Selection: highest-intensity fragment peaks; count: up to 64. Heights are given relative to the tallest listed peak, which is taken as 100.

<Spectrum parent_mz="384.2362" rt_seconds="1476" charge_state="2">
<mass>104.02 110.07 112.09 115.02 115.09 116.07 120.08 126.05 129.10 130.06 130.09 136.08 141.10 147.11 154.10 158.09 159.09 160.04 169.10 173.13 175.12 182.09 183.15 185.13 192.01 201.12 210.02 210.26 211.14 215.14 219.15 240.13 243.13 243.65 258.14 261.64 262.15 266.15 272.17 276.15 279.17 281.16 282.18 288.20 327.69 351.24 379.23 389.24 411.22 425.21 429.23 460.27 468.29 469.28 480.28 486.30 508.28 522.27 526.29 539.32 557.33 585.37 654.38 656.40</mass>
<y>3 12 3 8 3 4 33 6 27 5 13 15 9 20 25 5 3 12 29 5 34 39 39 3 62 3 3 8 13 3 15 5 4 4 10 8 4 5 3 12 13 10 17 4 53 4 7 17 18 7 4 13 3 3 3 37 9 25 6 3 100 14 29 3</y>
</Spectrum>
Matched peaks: y1-H2O at 129.10; y1-NH3 at 130.09; y1 at 147.11; a2 at 183.15; b2 at 211.14; y2-H2O at 258.14; int. PPA at 266.15; y2 at 276.15; y5^2 at 279.17; int. PAL at 282.18; y6^2 at 327.69; a4 at 351.24; b4 at 379.23; y3 at 389.24; int. PALE at 411.22; y4 at 460.27; int. PPALE at 508.28; y5-H2O at 539.32; y5 at 557.33; y6 at 654.38
Possible identities:
1. LPPALEK - 0.99
Mods: none
Calculated monoisotopic mass: 766.4589 Da
Mass error: -1.4 ppm
Cleavages seen: 6 of 6
Neutral mass: 766.458 Da
Order taken from the database: none

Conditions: Proteins were digested with trypsin. Acquired on Q Exactive HF.